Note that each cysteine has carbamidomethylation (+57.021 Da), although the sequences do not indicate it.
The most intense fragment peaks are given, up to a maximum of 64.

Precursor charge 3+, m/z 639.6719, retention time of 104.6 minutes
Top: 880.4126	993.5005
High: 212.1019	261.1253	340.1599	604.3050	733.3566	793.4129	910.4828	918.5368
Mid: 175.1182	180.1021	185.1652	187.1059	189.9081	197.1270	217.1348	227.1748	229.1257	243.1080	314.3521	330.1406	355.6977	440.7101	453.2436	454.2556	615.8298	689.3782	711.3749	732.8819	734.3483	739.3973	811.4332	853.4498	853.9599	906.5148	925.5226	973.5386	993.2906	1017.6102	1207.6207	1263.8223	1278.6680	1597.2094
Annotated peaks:
y7: 880.4126
y8: 993.5005
y6: 733.3566
y5: 604.3050
y16++: 910.4828
b3: 340.1599
b2: 212.1019
b8-H2O: 793.4129
y7++: 440.7101
y13++: 732.8819
y11: 1278.6680
y10: 1207.6207
y15++: 853.4498
b8: 811.4332
b4: 453.2436
internal NQ: 243.1080
b9-H2O: 906.5148
y12++: 689.3782
internal LL: 227.1748
internal SV: 187.1059
Proposed peptides: {"PNQLSVATLLFEGDREK": "99%"}
Modifications: none
Molecular formula: C84H137N23O28
Monoisotopic mass: 1916.0003 Da
Share of listed intensity explained: 63%
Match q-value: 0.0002
Precursor neutral mass: 1915.994 Da
Cleavage: one end was not made by the enzyme
Order taken from the database: G13-K17

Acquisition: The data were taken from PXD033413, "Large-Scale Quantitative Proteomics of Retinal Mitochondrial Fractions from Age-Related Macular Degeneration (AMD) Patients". The sample originates from Homo sapiens. The sample: material: retinal pigment epithelium, organelle-enriched fraction; clinical group: early AMD (Minnesota Grading System stage 2). The peptides result from digestion with trypsin. Spectrometer: Orbitrap Fusion Lumos.